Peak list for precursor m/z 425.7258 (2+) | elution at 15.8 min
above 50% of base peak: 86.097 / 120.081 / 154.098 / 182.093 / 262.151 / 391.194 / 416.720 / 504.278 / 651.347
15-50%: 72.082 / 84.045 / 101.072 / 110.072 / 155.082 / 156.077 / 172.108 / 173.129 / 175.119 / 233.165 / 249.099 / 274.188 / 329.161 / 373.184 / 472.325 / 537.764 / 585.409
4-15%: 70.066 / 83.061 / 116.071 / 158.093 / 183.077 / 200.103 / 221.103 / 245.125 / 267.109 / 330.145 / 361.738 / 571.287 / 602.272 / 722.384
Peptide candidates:
* QAFIESR [0.99]
Modifications: none
Elemental formula: C37H59N11O12
Precursor mass error: +3.0 ppm
Matched intensity: 71%
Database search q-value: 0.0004
Neutral mass: 849.437 Da
Residues the ladder does not order: none
Peak labels: 175.12 y1 +R; 262.15 y2 +S; 391.19 y3 +E; 504.28 y4 +I; 651.35 y5 +F; 722.38 y6 +A; 200.10 b2 +QA; 158.09 y1-NH3; 245.13 y2-NH3; 373.18 y3-H2O; 182.09 b2-H2O; 183.08 b2-NH3; 329.16 b3-H2O; 330.15 b3-NH3; 571.29 b5-H2O; 101.07 a1; 172.11 a2; 416.72 precursor-H2O++; 84.05 Imm-E-H2O; 86.10 Imm-L/I; 120.08 Imm-F

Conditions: This sample is of Candidatus Nitrospira inopinata origin. The protein sample was treated with trypsin for digestion. Mass spectrometer: Q Exactive HF. Fragmentation method: HCD.